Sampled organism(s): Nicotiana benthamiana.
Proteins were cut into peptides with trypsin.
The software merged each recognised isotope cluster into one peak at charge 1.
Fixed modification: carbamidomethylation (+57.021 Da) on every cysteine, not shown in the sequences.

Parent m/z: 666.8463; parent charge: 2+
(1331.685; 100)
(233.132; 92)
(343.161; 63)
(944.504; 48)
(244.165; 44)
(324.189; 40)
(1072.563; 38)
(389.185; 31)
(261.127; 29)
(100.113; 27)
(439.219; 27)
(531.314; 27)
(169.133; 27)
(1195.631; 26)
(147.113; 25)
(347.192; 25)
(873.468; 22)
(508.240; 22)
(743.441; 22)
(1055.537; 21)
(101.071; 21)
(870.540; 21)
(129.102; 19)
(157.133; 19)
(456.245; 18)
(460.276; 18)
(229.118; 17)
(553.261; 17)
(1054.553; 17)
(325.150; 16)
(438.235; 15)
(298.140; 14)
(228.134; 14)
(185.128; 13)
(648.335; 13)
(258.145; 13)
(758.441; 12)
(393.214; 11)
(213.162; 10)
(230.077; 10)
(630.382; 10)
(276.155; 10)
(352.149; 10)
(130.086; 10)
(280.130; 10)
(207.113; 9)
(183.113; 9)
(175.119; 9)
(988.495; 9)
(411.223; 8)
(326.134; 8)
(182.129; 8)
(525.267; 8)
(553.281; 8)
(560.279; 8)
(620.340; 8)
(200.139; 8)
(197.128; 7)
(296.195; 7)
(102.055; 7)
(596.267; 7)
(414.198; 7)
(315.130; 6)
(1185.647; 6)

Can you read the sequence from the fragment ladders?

Precursor m/z 666.8463 at 2+ works out to 1331.678 Da neutral mass.

We read the y series from the C-terminus, starting from water plus a proton (19.018):
y1 147.113: +128.095 = K
y2 276.155: +129.042 = E
y3 347.192: +71.037 = A
y4 460.276: +113.084 = L/I
y5 531.314: +71.038 = A
y6 630.382: +99.068 = V
y7 758.441: +128.059 = Q
y8 873.468: +115.027 = D
y9 944.504: +71.036 = A
y10 1072.563: +128.059 = Q
y11 1185.647: +113.084 = L/I
Last y -> MH+ (whole peptide): 147.04 = M(+15.99)

b series, N-terminal end first, starting from the mass of a proton (1.007):
b2 261.127: +260.120 = a gap, perhaps L/I + M(+15.99), or P + Y
b3 389.185: +128.058 = Q

M[+15.9949]LQADQVALAEK matches; calculated mass 1331.676 Da. The masses do not tell L from I, so that choice is not read from the ladders.

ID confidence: very high, 99%
Assigned peaks:
- 101.071: Q immonium
- 102.055: E immonium
- 129.102: y1-18
- 130.086: y1-17
- 147.113: y1
- 197.128: b2-64
- 233.132: a2
- 258.145: y2-18
- 261.127: b2
- 276.155: y2
- 315.130: internal-QAD
- 343.161: internal-DQV
- 347.192: y3
- 389.185: b3
- 414.198: internal-ADQV
- 460.276: y4
- 531.314: y5
- 630.382: y6
- 758.441: y7
- 873.468: y8
- 944.504: y9
- 1054.553: y10-18
- 1055.537: y10-17
- 1072.563: y10
- 1185.647: y11